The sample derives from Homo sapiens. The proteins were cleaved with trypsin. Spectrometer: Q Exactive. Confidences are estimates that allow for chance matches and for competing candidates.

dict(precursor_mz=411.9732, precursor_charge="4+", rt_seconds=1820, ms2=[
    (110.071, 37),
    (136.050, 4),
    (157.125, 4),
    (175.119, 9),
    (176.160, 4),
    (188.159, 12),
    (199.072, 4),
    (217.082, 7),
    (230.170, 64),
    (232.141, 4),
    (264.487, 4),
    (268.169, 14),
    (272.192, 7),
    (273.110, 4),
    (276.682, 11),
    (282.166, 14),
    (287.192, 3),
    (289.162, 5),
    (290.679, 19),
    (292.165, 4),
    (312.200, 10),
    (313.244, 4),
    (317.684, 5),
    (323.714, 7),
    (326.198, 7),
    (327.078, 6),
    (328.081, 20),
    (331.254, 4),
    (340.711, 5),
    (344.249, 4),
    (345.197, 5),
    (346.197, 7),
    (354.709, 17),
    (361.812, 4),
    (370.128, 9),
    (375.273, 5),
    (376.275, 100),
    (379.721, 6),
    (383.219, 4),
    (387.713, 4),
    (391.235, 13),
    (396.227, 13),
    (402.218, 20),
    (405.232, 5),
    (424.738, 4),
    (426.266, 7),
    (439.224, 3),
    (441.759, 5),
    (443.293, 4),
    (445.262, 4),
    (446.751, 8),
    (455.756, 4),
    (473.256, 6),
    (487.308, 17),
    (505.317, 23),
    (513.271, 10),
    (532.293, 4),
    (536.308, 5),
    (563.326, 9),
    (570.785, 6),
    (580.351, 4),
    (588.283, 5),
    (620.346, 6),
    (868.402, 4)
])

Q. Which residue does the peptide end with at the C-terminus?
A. K = lysine.

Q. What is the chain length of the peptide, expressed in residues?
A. A total of 11 residues.

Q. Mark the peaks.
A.
  376.275 y1
  505.317 y2
  620.346 y3
  443.293 b2
  580.351 b3
  290.679 b3²⁺
  326.198 b4²⁺
  354.709 b5²⁺
  405.232 b6²⁺
  455.756 b7²⁺
  513.271 b8²⁺
  570.785 b9²⁺
  487.308 y2-H2O
  426.266 b2-NH3
  563.326 b3-NH3
  282.166 b3-NH3²⁺
  317.684 b4-NH3²⁺
  346.197 b5-NH3²⁺
  396.227 b6-H2O²⁺
  446.751 b7-H2O²⁺
  199.072 int. TD-H2O
  217.082 int. TD
  110.071 imm(H)
  230.170 tag ion

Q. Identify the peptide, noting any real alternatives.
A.
  [TMT6plex]-RGHAGTTDN[Deamidated]EK[TMT6plex] (high, 99%)

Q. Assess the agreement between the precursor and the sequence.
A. Taking 411.9731 as the calculated m/z, the error equals +0.2 ppm.

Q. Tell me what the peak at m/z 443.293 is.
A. m/z 443.293 is labelled b2, which refers to the first 2 residues (RG), charge 1+.